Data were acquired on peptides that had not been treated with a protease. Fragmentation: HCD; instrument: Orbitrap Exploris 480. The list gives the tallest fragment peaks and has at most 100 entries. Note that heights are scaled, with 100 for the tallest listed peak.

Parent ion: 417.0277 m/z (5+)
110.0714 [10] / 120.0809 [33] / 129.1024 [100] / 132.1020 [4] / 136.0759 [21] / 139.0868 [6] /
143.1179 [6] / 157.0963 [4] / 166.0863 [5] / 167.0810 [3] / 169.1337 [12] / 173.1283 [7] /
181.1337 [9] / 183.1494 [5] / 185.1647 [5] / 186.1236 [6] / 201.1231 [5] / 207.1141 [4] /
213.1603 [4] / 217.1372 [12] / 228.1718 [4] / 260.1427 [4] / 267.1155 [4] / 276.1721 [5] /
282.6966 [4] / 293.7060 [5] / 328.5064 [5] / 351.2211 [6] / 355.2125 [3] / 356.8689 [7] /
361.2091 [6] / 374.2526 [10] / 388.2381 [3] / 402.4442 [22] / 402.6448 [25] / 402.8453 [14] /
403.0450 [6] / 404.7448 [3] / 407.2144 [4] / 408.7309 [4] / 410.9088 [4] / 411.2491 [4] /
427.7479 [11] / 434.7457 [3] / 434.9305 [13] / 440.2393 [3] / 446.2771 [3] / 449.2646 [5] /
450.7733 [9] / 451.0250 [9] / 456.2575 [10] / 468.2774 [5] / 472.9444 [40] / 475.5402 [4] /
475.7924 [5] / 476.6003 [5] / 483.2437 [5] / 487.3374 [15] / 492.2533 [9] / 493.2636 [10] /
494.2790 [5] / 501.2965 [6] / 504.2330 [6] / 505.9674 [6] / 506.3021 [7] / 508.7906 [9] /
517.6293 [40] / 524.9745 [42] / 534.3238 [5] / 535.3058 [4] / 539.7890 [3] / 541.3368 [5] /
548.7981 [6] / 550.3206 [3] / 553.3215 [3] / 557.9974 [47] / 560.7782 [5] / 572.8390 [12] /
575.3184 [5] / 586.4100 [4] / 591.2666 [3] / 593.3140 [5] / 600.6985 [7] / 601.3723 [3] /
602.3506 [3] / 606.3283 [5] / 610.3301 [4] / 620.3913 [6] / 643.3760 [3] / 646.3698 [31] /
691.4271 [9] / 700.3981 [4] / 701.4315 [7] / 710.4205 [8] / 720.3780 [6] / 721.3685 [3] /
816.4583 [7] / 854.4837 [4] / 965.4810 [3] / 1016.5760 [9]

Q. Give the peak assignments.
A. 620.39 (y5); 691.43 (y6 +A); 854.48 (y7 +Y); 427.75 (y7^2); 493.26 (y8^2 +M); 456.26 (b4); 593.31 (b5 +H); 361.21 (b6^2 +K); 434.75 (b7^2 +F); 492.25 (b8^2 +D); 328.51 (b8^3); 548.80 (b9^2 +L); 606.33 (b15^3); 965.48 (b8-H2O); 483.24 (b8-H2O^2); 539.79 (b9-H2O^2); 110.07 (imm H); 120.08 (imm F); 136.08 (imm Y)

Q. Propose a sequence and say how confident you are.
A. ARLDHKFDLMYAKRAFV 0.99

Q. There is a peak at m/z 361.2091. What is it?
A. The signal at m/z 361.2091 corresponds to b6^2, namely the first 6 residues (ARLDHK), charge 2+.